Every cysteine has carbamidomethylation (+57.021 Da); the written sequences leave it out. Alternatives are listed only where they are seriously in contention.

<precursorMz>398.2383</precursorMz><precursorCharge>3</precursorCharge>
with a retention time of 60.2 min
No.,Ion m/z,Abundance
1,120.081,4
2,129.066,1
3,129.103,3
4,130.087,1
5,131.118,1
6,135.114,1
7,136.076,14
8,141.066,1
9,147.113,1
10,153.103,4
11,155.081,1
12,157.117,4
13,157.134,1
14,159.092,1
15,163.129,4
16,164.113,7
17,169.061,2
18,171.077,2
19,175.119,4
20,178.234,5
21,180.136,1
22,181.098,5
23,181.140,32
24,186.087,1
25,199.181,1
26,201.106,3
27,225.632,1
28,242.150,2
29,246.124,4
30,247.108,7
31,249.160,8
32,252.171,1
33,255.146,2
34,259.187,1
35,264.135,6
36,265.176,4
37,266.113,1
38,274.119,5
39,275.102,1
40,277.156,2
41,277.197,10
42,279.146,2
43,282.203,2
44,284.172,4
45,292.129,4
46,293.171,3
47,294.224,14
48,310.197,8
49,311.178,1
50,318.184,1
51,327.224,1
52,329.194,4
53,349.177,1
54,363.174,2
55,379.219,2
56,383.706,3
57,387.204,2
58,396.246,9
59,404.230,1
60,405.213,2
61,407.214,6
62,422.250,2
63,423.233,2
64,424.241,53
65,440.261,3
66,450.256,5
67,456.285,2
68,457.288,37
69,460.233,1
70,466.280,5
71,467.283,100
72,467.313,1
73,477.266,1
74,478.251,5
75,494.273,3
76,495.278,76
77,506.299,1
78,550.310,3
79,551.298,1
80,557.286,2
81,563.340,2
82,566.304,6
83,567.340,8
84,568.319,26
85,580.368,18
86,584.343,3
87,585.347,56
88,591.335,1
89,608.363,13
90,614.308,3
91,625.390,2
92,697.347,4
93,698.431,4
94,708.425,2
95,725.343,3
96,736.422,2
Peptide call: R(+6)FNALQYLR(+6)
How sure: 99%
Also possible: none in contention
Mods: a heavy SILAC label on R1 and a heavy SILAC label on R9 | Elemental formula: C42[13C]12H85N17O13 | Error: +1.3 ppm | Bonds covered: 7 of 8 | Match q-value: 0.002 | Source protein: Lumican (LUM, P51884) | Protein positions: 227-235
Matched peaks: imm F (120.081), imm Y (136.076), y1-H2O+ (163.129), y1-NH3+ (164.113), y1+ (181.140), NA internal (186.087), LQ internal (242.150), YL-CO internal (249.160), QY-CO internal (264.135), YL internal (277.156), y2-NH3+ (277.197), a2+ (282.203), QY internal (292.129), y2+ (294.224), b2+ (310.197), a3+ (396.246), LQY internal (405.213), b3-NH3+ (407.214), b3+ (424.241), y3-NH3+ (440.261), y3+ (457.288), a4+ (467.283), b4-H2O+ (477.266), b4-NH3+ (478.251), b4+ (495.278), y4-H2O+ (567.340), y4-NH3+ (568.319), a5+ (580.368), y4+ (585.347), b5-NH3+ (591.335), b5+ (608.363), y5+ (698.431), a6+ (708.425), b6+ (736.422)

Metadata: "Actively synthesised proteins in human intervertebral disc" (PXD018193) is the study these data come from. Taxonomy: Homo sapiens. Experimental condition: material: nucleus pulposus; clinical group: adolescent idiopathic scoliosis (young, non-degenerated); treatment: ex vivo explant culture with heavy arginine and lysine in hypoxia (1% oxygen); time: 7 days; medium: arginine- and lysine-free alpha-MEM with 10% dialysed FBS, Arg6 and Lys4. Digestion enzyme: trypsin. Mass spectrometer Orbitrap Fusion Lumos, fragmentation HCD.